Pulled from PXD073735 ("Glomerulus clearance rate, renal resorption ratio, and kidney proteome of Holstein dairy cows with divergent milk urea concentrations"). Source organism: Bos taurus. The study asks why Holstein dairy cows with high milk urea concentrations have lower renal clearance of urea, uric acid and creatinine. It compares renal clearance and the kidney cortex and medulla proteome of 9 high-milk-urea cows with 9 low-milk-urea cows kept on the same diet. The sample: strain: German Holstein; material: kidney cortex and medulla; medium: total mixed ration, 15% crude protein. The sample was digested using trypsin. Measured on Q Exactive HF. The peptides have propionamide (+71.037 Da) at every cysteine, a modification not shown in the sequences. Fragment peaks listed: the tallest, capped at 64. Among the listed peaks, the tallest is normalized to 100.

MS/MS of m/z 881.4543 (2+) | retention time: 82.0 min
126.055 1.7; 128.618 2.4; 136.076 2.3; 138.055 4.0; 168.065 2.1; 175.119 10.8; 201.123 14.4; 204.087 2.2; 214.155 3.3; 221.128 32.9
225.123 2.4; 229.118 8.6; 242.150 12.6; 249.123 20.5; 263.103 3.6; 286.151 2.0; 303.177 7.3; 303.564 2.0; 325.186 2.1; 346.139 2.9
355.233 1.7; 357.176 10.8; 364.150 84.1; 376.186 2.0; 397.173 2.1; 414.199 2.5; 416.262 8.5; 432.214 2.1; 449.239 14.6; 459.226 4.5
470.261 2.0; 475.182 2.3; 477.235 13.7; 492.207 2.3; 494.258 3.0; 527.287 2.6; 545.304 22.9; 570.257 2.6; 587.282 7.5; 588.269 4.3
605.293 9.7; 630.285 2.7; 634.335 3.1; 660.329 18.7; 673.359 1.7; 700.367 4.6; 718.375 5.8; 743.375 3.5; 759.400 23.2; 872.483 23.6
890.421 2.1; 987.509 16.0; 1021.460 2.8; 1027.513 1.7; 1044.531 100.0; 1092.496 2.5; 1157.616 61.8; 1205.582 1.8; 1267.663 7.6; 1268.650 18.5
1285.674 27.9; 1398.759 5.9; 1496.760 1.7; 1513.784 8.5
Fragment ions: y1 +R (175.119) | y2 +Q (303.177) | y3 +I (416.262) | y4 +E (545.304) | y5 +D (660.329) | y6 +V (759.400) | y7 +I (872.483) | y8 +D (987.509) | y8^2+ (494.258) | y9 +G (1044.531) | y10 +L (1157.616) | y11 +Q (1285.674) | y12 +I (1398.759) | y13 +D (1513.784) | b2 +TF (249.123) | b3 +D (364.150) | b4 +I (477.235) | b5 +Q (605.293) | b6 +L (718.375) | b8 +GD (890.421) | y2-NH3 (286.151) | y9-NH3 (1027.513) | y11-H2O (1267.663) | y11-NH3 (1268.650) | y11-H2O^2+ (634.335) | y13-NH3 (1496.760) | b3-H2O (346.139) | b4-H2O (459.226) | b5-H2O (587.282) | b5-NH3 (588.269) | b6-H2O (700.367) | a2 (221.128) | a4 (449.239) | internal DI-CO (201.123) | internal IQ-CO (214.155) | internal DI (229.118) | internal IQ (242.150) | internal FD (263.103) | internal IQL (355.233) | internal DIQ (357.176) | internal FDI (376.186) | internal QLGD (414.199) | internal DIQL (470.261)
Rank 1: TFDIQLGDIVDEIQR (99%)
Formula: C77H124N20O27; Error: -0.2 ppm; Cleavages seen: 13 of 14; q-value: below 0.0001; From protein: Peroxisomal bifunctional enzyme (EHHADH, A0AAA9SND8); Taxon: Bos taurus; Neutral mass: 1760.894 Da